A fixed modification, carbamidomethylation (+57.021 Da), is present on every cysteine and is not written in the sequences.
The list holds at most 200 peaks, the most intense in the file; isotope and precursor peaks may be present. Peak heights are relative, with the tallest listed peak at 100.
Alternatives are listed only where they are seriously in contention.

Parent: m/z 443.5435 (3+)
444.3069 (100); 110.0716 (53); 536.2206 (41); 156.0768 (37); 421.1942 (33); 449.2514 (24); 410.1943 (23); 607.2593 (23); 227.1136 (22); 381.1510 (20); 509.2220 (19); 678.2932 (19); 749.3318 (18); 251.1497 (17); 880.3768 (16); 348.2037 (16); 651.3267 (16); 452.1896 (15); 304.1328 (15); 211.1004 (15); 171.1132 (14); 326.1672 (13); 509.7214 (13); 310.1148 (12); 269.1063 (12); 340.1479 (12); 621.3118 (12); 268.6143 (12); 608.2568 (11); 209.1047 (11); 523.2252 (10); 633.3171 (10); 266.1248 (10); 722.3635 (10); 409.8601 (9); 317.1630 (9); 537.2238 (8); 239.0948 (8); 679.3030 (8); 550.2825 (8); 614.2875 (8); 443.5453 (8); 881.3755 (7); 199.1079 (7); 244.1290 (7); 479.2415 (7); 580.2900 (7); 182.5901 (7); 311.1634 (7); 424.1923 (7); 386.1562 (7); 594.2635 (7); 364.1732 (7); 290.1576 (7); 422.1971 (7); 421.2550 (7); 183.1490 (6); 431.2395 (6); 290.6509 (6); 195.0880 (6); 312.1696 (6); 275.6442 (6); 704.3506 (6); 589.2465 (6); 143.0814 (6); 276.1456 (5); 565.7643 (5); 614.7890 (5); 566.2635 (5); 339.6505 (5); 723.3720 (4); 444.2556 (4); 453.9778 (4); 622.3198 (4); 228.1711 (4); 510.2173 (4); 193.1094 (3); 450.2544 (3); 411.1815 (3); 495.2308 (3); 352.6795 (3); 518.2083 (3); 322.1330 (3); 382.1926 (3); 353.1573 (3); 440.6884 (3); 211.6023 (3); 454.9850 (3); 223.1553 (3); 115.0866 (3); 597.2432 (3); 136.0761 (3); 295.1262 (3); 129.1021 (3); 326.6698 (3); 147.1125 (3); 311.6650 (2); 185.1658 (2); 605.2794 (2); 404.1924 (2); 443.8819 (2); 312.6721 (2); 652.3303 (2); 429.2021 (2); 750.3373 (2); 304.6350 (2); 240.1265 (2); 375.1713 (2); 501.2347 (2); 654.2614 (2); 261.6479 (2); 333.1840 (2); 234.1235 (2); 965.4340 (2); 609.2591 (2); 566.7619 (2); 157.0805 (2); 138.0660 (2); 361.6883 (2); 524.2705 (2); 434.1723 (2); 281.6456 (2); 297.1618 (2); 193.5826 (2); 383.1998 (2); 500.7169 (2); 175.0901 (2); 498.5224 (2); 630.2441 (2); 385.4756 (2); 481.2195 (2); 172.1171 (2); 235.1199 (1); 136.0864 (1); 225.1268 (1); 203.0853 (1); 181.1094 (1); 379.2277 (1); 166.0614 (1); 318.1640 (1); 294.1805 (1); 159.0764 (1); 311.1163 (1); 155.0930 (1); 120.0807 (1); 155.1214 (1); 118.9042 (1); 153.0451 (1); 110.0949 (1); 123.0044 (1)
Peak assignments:
  110.0716 immonium H
  115.0866 int. AA-CO
  138.0660 y1-H2O
  143.0814 int. AA
  156.0768 y1
  157.0805 y1 iso1
  171.1132 a2
  172.1171 a2 iso1
  175.0901 int. MA-CO
  182.5901 y3++
  195.0880 int. GH
  199.1079 b2
  203.0853 int. MA
  209.1047 y2-H2O
  211.1004 y4++
  211.6023 y4++ iso1
  223.1553 int. LH-CO
  225.1268 b4++
  227.1136 y2
  251.1497 int. LH
  266.1248 int. GHA
  268.6143 y5++
  269.1063 int. HM
  281.6456 b5-H2O++
  290.6509 b5++
  294.1805 b3-H2O
  295.1262 y6-H2O++
  304.1328 y6++
  304.6350 y6++ iso1
  310.1148 int. DGH
  311.1163 int. DGH iso1
  317.1630 b6-H2O++
  326.1672 b6++
  326.6698 b6++ iso1
  339.6505 y7++
  348.2037 int. PLH
  352.6795 b7-H2O++
  361.6883 b7++
  364.1732 y3
  375.1713 y8++
  381.1510 int. ADGH
  382.1926 int. LHM
  383.1998 int. LHM iso1
  409.8601 y12+++
  411.1815 int. HMAA
  421.1942 y4
  421.2550 a4
  422.1971 y4 iso1
  431.2395 b4-H2O
  440.6884 y9++
  443.5453 precursor+++
  443.8819 precursor+++ iso1
  449.2514 b4
  450.2544 b4 iso1
  479.2415 int. PLHM
  509.2220 y10++
  509.7214 y10++ iso1
  518.2083 y5-H2O
  536.2206 y5
  537.2238 y5 iso1
  550.2825 int. PLHMA
  565.7643 y11++
  566.2635 y11++ iso1
  566.7619 y11++ iso2
  580.2900 b5
  589.2465 y6-H2O
  605.2794 y12-H2O++
  607.2593 y6
  614.2875 y12++
  614.7890 y12++ iso1
  633.3171 b6-H2O
  651.3267 b6
  652.3303 b6 iso1
  678.2932 y7
  679.3030 y7 iso1
  704.3506 b7-H2O
  722.3635 b7
  723.3720 b7 iso1
  749.3318 y8
  750.3373 y8 iso1
  880.3768 y9
  881.3755 y9 iso1
Proposed peptide: TPLHMAAADGHAH
Confidence: 0.99
Competing matches: nothing close
PTMs: none
Precursor mass error: -0.4 ppm
Cleavages seen: 12 of 12
Measured neutral mass: 1327.609 Da
Order not fixed by the main ion series: none

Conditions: Sampled organism(s): Homo sapiens. MS2 fragmentation method: HCD.